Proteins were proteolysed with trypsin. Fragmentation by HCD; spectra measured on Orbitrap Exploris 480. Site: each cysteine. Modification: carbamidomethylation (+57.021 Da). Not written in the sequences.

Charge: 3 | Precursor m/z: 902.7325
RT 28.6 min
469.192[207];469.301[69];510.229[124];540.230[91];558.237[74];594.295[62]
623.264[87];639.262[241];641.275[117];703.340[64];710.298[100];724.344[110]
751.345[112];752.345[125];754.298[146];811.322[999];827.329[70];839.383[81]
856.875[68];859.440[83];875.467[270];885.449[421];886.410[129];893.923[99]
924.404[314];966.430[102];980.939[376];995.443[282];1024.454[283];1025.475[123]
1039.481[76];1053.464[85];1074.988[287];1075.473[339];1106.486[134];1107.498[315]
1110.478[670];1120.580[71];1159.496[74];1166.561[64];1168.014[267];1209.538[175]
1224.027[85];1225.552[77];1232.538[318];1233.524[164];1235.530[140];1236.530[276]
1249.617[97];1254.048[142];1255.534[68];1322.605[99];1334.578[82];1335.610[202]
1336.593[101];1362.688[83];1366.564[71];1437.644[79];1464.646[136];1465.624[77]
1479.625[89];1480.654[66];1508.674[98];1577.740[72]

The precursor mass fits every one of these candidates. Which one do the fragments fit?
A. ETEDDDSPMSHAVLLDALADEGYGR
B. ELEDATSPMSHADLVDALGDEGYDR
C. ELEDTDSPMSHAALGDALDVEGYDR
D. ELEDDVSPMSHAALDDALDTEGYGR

B

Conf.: 99%
Annotation: 510.229 -> y4, 639.262 -> y5, 754.298 -> y6, 811.322 -> y7, 924.404 -> y8, 995.443 -> y9, 1110.478 -> y10, 1209.538 -> y11, 1322.605 -> y12, 1437.644 -> y13, 1508.674 -> y14, 980.939 -> y18++, 1024.454 -> y19++, 1074.988 -> y20++, 1168.014 -> y22++, 1232.538 -> y23++, 558.237 -> b5, 1159.496 -> y22-NH3++, 1224.027 -> y23-NH3++, 469.192 -> b4-H2O, 540.230 -> b5-H2O, 641.275 -> b6-H2O, 1366.564 -> b13-H2O, 1479.625 -> b14-H2O
Apparently also in the isolation window: LLLEVEGYYNQGNYK [z=2] - 469.301 -> b4, 886.410 -> y7, 1106.486 -> y9, 1235.530 -> y10